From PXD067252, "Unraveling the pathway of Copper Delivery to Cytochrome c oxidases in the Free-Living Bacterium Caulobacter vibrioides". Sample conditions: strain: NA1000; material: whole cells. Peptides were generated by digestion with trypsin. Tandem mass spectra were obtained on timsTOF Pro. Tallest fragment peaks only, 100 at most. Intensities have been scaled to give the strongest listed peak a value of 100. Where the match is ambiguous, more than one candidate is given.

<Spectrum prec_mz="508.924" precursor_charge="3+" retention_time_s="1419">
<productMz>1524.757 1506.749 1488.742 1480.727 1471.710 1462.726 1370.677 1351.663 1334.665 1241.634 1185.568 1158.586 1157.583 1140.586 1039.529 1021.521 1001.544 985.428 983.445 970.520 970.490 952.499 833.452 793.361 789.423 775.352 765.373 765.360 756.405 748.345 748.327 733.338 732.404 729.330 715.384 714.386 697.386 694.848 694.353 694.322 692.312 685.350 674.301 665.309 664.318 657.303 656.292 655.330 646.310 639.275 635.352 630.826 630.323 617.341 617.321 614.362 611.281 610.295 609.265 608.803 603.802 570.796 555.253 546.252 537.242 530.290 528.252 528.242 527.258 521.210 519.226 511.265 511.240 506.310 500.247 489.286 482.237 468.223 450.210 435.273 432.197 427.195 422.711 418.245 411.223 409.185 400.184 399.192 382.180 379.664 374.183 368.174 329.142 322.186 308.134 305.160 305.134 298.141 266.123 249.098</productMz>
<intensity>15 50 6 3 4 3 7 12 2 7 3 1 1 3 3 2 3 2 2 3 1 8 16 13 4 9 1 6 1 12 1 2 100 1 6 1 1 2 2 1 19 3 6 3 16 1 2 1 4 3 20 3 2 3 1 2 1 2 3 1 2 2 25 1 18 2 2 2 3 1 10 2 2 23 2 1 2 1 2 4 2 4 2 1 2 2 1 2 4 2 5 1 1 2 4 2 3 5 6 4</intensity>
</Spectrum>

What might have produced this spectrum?
HQTTSHTPEALFR, 99%

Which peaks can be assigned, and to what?
249.10	b2-NH3
266.12	b2
298.14	PEA internal
305.16	y2-NH3
322.19	y2
411.22	PEAL internal
418.25	y3-NH3
427.20	TTSH internal
435.27	y3
450.21	b4-H2O
468.22	b4
489.29	y4-NH3
506.31	y4
527.26	a5
537.24	b5-H2O
555.25	b5
570.80	y10-H2O++
617.34	y5-H2O
630.32	y11++
630.83	y11++ iso1
635.35	y5
664.32	a6
674.30	b6-H2O
685.35	y12-H2O++
692.31	b6
694.35	y12++
694.85	y12++ iso1
715.38	y6-NH3
732.40	y6
765.36	a7
775.35	b7-H2O
793.36	b7
833.45	y7
952.50	y8-H2O
970.52	y8
1039.53	y9-H2O
1140.59	y10-H2O
1158.59	y10
1185.57	b11-H2O
1241.63	y11-H2O
1370.68	y12-NH3
1524.76	parent